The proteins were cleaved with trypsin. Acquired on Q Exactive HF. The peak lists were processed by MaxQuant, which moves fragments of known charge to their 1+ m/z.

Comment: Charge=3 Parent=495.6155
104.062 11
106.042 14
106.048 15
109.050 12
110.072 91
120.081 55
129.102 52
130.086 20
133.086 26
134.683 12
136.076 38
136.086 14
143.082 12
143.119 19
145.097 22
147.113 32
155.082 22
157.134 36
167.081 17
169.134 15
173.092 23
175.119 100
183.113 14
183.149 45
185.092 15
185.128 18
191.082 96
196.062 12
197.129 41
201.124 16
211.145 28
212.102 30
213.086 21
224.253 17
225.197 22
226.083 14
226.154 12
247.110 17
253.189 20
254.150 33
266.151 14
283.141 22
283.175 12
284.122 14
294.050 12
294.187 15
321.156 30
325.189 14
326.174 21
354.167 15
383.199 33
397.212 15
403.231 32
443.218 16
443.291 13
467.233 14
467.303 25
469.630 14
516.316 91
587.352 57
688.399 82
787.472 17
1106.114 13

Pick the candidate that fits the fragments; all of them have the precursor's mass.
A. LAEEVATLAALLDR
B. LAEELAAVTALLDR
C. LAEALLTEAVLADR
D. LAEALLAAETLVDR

It is B, LAEELAAVTALLDR. b and y ion matches: 6 for A, 8 for B, 2 for C and 2 for D.

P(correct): 99%
Assigned peaks:
* 175.119 = y1
* 403.231 = y3
* 516.316 = y4
* 587.352 = y5
* 688.399 = y6
* 787.472 = y7
* 185.128 = b2
* 443.218 = b4
* 157.134 = a2